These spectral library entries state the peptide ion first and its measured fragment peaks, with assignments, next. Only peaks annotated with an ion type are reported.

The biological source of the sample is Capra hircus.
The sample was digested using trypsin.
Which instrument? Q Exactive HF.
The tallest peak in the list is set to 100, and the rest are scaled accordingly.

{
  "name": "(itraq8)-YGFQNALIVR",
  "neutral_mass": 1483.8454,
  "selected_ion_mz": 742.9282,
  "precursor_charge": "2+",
  "data": [[101.071, 17, "imm Q"], [136.075, 32, "imm Y"], [158.093, 15, "y(1)-NH3"], [175.119, 100, "y(1)"], [257.161, 20, "y(2)-NH3"], [274.188, 16, "y(2)"], [299.170, 9, "int NAL"], [305.210, 19, "whole tag"], [314.147, 8, "int QNA"], [387.275, 11, "y(3)"], [440.276, 23, "a(1)"], [468.275, 32, "b(1)"], [500.352, 8, "y(4)"], [525.296, 15, "b(2)"], [571.396, 16, "y(5)"], [644.368, 8, "a(3)"], [672.358, 14, "b(3)"], [685.434, 17, "y(6)"], [796.460, 8, "y(7)-NH3"], [800.423, 13, "b(4)"], [813.496, 17, "y(7)"], [914.464, 15, "b(5)"], [960.567, 13, "y(8)"], [985.492, 28, "b(6)"], [1017.584, 70, "y(9)"], [1098.598, 11, "b(7)"]]
}
Confidence in the match: 99%

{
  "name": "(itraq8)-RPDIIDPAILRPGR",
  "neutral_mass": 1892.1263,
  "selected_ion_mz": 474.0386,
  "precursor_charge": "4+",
  "data": [[112.087, 30, "imm R-NH3"], [141.103, 23, "int PA-CO"], [158.093, 15, "y(1)-NH3"], [169.097, 28, "int PA"], [175.119, 73, "y(1)"], [213.087, 30, "int PD"], [231.159, 24, "b(1)++"], [282.181, 9, "int PAI"], [311.180, 6, "y(3)-H2O"], [312.168, 14, "y(3)-NH3"], [326.170, 6, "int PDI"], [329.193, 43, "y(3)"], [337.199, 100, "b(3)++"], [393.743, 25, "b(4)++"], [431.769, 7, "y(8)-NH3++"], [440.280, 99, "y(8)++"], [450.283, 13, "b(5)++"], [468.265, 9, "y(4)-NH3"], [507.797, 82, "b(6)++"], [508.298, 95, "b(6)++ isotope"], [556.328, 6, "b(7)++"], [581.354, 22, "y(5)-NH3"], [598.371, 7, "y(5)"], [656.362, 15, "b(3)-NH3"], [673.382, 10, "b(3)"], [694.431, 8, "y(6)-NH3"], [765.476, 10, "y(7)-NH3"], [786.471, 9, "b(4)"], [862.525, 8, "y(8)-NH3"], [863.525, 8, "y(8)-NH3 isotope"], [1014.582, 9, "b(6)"], [1015.592, 9, "b(6) isotope"]]
}
Confidence in the match: 98%

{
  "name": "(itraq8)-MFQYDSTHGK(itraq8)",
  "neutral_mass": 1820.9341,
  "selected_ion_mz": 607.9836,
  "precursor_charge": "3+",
  "data": [[101.071, 13, "imm Q"], [104.053, 4, "imm M"], [110.071, 100, "imm H"], [136.076, 24, "imm Y"], [167.092, 2, "int HG-CO"], [195.087, 6, "int HG"], [211.119, 2, "int TH-CO"], [239.115, 2, "int TH"], [276.133, 5, "int FQ"], [279.098, 3, "int YD"], [305.209, 13, "whole tag"], [323.201, 20, "y(3)++"], [373.727, 2, "y(4)++"], [408.256, 7, "a(1)"], [436.249, 41, "b(1)"], [451.314, 12, "y(1)"], [508.336, 37, "y(2)"], [583.319, 19, "b(2)"], [645.394, 10, "y(3)"], [683.383, 3, "a(3)"], [711.376, 20, "b(3)"], [833.474, 4, "y(5)"], [846.447, 3, "a(4)"], [874.449, 3, "b(4)"], [948.488, 3, "y(6)"], [989.458, 10, "b(5)"], [1058.489, 5, "b(6)-H2O"], [1076.495, 4, "b(6)"], [1111.561, 3, "y(7)"], [1177.547, 2, "b(7)"]]
}
Confidence in the match: 99%